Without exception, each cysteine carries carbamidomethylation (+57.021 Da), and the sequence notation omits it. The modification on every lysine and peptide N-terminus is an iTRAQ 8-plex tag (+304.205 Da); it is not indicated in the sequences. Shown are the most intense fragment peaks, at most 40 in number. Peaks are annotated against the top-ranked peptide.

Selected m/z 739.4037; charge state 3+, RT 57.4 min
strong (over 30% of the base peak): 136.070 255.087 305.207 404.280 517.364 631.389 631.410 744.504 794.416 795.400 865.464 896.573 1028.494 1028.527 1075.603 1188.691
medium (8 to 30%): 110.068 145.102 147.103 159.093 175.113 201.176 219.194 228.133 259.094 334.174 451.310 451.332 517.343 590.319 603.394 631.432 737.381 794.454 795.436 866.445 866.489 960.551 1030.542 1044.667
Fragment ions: 590.319 y5, 737.381 y6 +F, 794.416 y7 +G, 865.464 y8 +A, 1028.527 y9 +Y, 404.280 b1 +V, 517.364 b2 +I, 631.410 b3 +N, 744.504 b4 +I, 960.551 b6 +SE, 1075.603 b7 +D, 1188.691 b8 +I, 228.133 internal IN
Best match: VINISEDIYAGFNSTLR (prob. 60%) / VINLSEDIFSGFNSTLR (prob. 40%)
Another sequence also explains some of the peaks.
Measured neutral mass: 2215.189 Da

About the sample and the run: The sample is from Arachis hypogaea. Conditions of this sample: run type: fraction series; material: shell; extract: high-pH reversed-phase peptide fraction; itraq channels: mixed treatment conditions. Enzymatic digestion was performed using trypsin. The mass spectrometer was TripleTOF 5600.